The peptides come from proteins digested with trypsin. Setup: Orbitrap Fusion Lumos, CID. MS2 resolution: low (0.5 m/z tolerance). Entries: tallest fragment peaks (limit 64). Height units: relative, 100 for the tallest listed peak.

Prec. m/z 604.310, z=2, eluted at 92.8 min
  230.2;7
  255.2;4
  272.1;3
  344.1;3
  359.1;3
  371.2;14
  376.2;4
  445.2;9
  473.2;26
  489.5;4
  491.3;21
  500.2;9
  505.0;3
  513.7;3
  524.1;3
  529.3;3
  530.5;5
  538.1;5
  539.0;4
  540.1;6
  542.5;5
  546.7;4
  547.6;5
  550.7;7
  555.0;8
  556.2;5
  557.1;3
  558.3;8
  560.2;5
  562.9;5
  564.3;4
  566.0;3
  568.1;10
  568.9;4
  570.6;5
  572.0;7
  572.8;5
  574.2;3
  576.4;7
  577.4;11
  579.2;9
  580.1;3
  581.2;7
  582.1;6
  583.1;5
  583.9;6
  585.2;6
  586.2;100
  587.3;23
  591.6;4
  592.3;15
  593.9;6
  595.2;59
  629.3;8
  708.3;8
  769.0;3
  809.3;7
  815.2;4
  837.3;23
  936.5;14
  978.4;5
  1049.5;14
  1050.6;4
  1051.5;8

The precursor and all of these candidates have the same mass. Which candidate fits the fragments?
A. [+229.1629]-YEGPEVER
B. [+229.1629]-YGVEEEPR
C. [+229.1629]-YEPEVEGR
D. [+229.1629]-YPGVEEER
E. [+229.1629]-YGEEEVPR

The answer is E, [+229.1629]-YGEEEVPR. How many b and y ions does each candidate match? 4 for A, 4 for B, 3 for C, 2 for D and 9 for E.

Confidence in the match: 98%
Peak assignments: 272.1 = y2; 371.2 = y3; 500.2 = y4; 629.3 = y5; 815.2 = y7; 579.2 = b3; 708.3 = b4; 837.3 = b5; 936.5 = b6; 255.2 = y2-NH3; 595.2 = prec-H2O^2+; 580.1 = b3 13C